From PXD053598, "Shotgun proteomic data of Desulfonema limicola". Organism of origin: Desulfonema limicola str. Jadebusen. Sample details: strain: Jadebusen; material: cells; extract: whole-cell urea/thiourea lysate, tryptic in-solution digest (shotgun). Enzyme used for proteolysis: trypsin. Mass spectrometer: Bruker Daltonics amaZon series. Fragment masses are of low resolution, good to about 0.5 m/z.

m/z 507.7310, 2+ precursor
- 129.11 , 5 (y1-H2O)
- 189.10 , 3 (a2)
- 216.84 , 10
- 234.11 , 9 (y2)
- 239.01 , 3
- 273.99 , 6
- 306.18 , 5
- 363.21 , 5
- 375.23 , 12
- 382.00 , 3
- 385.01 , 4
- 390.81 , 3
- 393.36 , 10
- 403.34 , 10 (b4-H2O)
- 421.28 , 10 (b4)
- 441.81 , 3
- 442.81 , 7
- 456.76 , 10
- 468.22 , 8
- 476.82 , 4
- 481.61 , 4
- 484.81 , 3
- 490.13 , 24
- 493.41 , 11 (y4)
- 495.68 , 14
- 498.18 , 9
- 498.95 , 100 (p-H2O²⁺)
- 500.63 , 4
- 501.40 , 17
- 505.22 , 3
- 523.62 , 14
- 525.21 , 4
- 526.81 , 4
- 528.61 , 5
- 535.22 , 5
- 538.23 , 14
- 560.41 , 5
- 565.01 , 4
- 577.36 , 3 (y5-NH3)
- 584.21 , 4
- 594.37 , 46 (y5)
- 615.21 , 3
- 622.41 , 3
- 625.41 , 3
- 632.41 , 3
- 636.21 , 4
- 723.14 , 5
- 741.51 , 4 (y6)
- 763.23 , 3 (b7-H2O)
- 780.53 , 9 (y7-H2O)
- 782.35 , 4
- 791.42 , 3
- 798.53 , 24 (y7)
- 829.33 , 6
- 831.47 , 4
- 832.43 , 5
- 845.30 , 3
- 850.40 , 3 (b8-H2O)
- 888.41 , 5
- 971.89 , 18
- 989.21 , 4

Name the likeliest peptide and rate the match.
1. TDGFTMQSK | 0.99

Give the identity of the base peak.
That's p-H2O²⁺ at m/z 498.95, in other words the whole peptide after loss of water.

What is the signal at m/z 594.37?
m/z 594.37: y5, the last 5 residues (TMQSK), charge 1+.